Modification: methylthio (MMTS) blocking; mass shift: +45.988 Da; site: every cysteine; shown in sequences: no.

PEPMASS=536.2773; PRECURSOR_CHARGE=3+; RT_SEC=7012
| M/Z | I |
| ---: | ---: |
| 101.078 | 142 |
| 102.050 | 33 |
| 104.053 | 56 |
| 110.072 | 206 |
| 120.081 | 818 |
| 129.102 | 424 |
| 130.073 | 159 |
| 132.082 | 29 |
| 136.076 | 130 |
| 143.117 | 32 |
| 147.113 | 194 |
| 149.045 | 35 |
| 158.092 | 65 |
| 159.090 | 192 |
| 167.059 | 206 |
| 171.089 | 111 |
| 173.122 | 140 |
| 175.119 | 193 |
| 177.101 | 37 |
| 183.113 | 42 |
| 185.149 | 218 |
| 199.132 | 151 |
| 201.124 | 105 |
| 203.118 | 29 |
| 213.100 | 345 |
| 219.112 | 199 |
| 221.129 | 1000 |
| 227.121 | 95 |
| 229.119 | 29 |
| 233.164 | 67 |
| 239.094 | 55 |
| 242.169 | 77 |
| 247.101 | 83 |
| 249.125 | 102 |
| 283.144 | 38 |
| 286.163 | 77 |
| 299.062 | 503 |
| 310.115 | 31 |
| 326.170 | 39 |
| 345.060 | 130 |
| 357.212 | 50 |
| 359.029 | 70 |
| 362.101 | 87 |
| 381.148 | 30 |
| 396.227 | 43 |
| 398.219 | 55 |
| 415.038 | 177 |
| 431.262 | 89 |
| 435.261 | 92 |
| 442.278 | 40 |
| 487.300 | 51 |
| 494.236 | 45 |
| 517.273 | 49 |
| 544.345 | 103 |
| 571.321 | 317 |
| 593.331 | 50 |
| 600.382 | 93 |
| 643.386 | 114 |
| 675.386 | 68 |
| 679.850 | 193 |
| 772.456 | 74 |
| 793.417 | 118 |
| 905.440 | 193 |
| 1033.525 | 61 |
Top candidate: TFPDLKDDMLGNLK
Estimated probability: 0.99
Formula: C71H115N17O23S
Precursor error: +1.8 ppm
Explained intensity: 39%
Cleavages seen: 7 of 13
Precursor neutral mass: 1605.810 Da
Stretches of unproven order: T1-F2, P3-L5, G11-L13
Identified fragments: immonium M at 104.05, immonium F at 120.08, y1-18 at 129.10, y1 at 147.11, a2 at 221.13, b2 at 249.13, int. PDL at 326.17, y3-17 at 357.21, int. DDM at 362.10, y4 at 431.26, y9^2 at 517.27, y5 at 544.35, y6 at 675.39, y12^2 at 679.85, y8 at 905.44

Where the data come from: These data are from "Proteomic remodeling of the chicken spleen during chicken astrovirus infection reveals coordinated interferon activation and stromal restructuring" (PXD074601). Derived from Gallus gallus. Sample conditions: strain: specific-pathogen-free White Leghorn; material: spleen; time: 4 days post-infection. Digested with trypsin. Recorded on Q Exactive.